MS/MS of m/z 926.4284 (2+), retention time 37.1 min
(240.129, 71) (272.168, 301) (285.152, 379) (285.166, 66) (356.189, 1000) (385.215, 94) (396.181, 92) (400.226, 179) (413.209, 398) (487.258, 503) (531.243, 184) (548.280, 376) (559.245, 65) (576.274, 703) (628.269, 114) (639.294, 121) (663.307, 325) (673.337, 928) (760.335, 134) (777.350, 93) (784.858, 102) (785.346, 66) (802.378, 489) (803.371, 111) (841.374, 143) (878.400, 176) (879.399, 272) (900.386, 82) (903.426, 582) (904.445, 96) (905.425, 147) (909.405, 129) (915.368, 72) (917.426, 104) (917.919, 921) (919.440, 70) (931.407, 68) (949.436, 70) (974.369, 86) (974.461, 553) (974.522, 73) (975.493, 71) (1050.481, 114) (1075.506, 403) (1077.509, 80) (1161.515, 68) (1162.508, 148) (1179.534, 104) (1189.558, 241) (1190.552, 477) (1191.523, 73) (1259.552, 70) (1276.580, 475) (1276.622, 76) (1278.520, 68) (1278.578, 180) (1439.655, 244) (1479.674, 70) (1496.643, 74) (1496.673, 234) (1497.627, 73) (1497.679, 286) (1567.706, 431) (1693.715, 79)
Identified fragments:
y2+ +PR: 272.168
y3+ +Q: 400.226
y4+ +S: 487.258
y5+ +W: 673.337
y6+ +E: 802.378
y7+ +T: 903.426
y8+ +A: 974.461
y9+ +T: 1075.506
y10+ +N: 1189.558
y11+ +S: 1276.580
y12+ +Y: 1439.655
y13+ +G: 1496.673
y14+ +A: 1567.706
y15++ +N: 841.374
b2+ +(cam)-LN: 285.152
b3+ +A: 356.189
b4+ +G: 413.209
b5+ +Y: 576.274
b6+ +S: 663.307
b7+ +N: 777.350
b8+ +T: 878.400
b9+ +A: 949.436
b10+ +T: 1050.481
b11+ +E: 1179.534
y6-NH3+: 785.346
y11-NH3+: 1259.552
b4-NH3+: 396.181
b5-NH3+: 559.245
b7-NH3+: 760.335
b9-H2O+: 931.407
b11-H2O+: 1161.515
b11-NH3+: 1162.508
a4+: 385.215
a5+: 548.280
parent-H2O++: 917.426
parent-NH3++: 917.919
y13+ isotope: 1497.679
Hits: {"(cam)-LNAGYSNTATEWSQPR": "85%"}
Calculated monoisotopic mass: 1850.8547 Da
Bonds covered: 14 of 15
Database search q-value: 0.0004
Organism: Homo sapiens
Observed mass: 1850.842 Da
Stretches of unproven order: P15-R16

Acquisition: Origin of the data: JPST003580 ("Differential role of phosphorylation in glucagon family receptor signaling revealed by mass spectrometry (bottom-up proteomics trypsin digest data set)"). The sample was sourced from Homo sapiens. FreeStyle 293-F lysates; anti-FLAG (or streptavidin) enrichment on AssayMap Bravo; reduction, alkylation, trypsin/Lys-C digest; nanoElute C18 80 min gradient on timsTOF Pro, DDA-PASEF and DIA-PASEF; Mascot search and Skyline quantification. Sample details: strain: FreeStyle 293-F; material: cells; treatment: GIP (1-42); dose: 1 µM; time: 10 min. Protease used: trypsin.